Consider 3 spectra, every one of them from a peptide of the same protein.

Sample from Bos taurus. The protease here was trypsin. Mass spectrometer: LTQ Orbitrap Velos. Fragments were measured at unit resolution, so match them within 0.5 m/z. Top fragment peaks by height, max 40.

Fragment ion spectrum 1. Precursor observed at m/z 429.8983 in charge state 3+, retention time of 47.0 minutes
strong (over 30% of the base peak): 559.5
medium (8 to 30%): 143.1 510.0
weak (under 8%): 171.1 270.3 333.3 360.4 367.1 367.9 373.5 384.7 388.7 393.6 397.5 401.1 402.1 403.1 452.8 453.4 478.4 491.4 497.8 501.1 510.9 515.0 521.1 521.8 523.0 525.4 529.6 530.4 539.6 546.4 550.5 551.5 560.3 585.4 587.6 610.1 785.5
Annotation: 333.3 = y2, 452.8 = y7++, 510.0 = y8++, 559.5 = y9++, 373.5 = y9+++, 171.1 = b2, 270.3 = b3, 550.5 = y9-H2O++, 143.1 = a2
Candidate peptides:
1) GIVNTAQRDWK | high

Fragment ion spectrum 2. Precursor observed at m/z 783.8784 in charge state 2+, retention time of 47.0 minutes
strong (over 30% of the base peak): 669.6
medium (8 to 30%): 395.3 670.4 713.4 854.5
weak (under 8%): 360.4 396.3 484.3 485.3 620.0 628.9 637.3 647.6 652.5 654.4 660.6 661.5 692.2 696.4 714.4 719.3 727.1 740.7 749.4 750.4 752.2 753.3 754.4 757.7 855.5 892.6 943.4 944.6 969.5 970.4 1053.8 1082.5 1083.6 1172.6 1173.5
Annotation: 395.3 = y3, 654.4 = y6, 854.5 = y8, 969.5 = y9, 1082.5 = y10, 620.0 = y11++, 669.6 = y12++, 727.1 = y13++, 713.4 = b7, 1172.6 = b12, 637.3 = y6-NH3, 696.4 = b7-NH3, 396.3 = y3 iso1, 714.4 = b7 iso1, 855.5 = y8 iso1, 1083.6 = y10 iso1, 1173.5 = b12 iso1
Candidate peptides:
1) GGDVRLDTVGSDGYR | high

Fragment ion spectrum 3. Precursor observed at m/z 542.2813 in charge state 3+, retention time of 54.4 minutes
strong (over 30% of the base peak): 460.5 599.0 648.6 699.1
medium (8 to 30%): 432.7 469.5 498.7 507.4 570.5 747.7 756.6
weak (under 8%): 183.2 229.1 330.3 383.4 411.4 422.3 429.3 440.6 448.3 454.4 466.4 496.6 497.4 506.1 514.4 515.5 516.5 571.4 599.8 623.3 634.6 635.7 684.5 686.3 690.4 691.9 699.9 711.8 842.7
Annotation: 448.3 = y4, 469.5 = y8++, 570.5 = y10++, 599.0 = y11++, 648.6 = y12++, 432.7 = y12+++, 699.1 = y13++, 756.6 = y14++, 229.1 = b2, 330.3 = b3, 429.3 = b4, 498.7 = y14-H2O+++, 460.5 = y8-H2O++ or y13-H2O+++, 747.7 = y14-H2O++ or y14-NH3++
Candidate peptides:
1) LDTVGSDGYRLSVSR | high

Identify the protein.
Prostaglandin F2 receptor negative regulator (PTGFRN, F1MT41).

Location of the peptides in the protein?
GGDVRLDTVGSDGYR (217-231), LDTVGSDGYRLSVSR (222-236), GIVNTAQRDWK (753-763).

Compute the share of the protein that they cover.
31 of 879 amino acid residues (4%).